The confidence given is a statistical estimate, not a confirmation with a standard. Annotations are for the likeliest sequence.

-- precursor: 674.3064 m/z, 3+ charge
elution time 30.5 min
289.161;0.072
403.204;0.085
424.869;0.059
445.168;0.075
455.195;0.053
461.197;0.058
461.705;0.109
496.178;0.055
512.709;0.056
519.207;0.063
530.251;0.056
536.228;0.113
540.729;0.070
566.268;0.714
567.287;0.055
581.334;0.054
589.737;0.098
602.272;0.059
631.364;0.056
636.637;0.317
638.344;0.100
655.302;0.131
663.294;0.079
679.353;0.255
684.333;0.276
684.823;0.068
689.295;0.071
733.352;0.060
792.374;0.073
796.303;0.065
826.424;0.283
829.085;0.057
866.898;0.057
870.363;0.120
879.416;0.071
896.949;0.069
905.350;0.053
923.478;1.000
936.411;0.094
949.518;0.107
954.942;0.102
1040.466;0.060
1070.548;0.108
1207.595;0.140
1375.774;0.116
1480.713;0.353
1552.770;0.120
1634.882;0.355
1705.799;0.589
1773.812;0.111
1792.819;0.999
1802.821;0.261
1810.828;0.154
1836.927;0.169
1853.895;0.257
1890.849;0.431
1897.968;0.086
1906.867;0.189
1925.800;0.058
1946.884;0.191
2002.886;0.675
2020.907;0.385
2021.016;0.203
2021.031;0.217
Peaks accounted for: 289.161 y2, 403.204 y3, 445.168 C(cam)HF internal, 540.729 b11-H2O 2+, 566.268 y4, 589.737 b12-NH3 2+, 655.302 y17 3+, 679.353 y5, 796.303 b9-H2O, 826.424 y6, 923.478 y7, 1070.548 y8, 1207.595 y9, 1480.713 y11, 1705.799 y14, 1792.819 y15, 1906.867 y16, 1946.884 y17-NH3, 2020.907 prec
Call: GGNSN(-nh3)GALC(cam)HFPFLYNNR
Probability correct: 0.35
Runners-up: GGN(-nh3)SNGALC(cam)HFPFLYNNR (prob. 0.35); something unlisted (prob. 0.30)
Observed mass: 2019.897 Da

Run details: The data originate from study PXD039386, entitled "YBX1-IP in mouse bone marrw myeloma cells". In terms of species, the sample is from Mus musculus. Cell lysis, YBX1 immunoprecipitation, SDS-PAGE, in-gel reduction (DTT), alkylation (iodoacetamide) and trypsin digestion, peptide extraction with acetonitrile/formic acid; LC-MS/MS on Q Exactive HF. Sample details: material: bone marrow myeloma cells; treatment: immunoprecipitation with anti-YBX1 antibody; extract: YBX1 immunoprecipitate, in-gel trypsin digest. The peptides result from digestion with trypsin. The instrument was Q Exactive HF, and the fragmentation method was CID.